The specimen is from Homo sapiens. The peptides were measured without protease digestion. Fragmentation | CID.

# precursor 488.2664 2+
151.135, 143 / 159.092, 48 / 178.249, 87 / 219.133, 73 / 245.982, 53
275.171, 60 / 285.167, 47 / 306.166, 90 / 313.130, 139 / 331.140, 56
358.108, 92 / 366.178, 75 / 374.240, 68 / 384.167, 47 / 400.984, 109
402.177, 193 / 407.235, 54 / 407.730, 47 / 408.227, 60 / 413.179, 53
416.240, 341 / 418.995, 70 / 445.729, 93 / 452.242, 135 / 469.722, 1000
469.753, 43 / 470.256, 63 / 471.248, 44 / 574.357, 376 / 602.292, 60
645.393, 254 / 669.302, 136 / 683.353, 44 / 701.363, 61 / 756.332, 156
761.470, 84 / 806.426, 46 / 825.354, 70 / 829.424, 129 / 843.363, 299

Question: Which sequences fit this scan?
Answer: GSWASLVQK 0.99

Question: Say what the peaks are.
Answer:
- y2, 275.171
- y3, 374.240
- y5, 574.357
- y6, 645.393
- y7^2+, 416.240
- b3, 331.140
- b4, 402.177
- b6, 602.292
- b7, 701.363
- b8, 829.424
- y7-18^2+, 407.235
- y7-17^2+, 407.730
- b3-18, 313.130
- b4-18, 384.167
- b7-18, 683.353
- immonium W, 159.092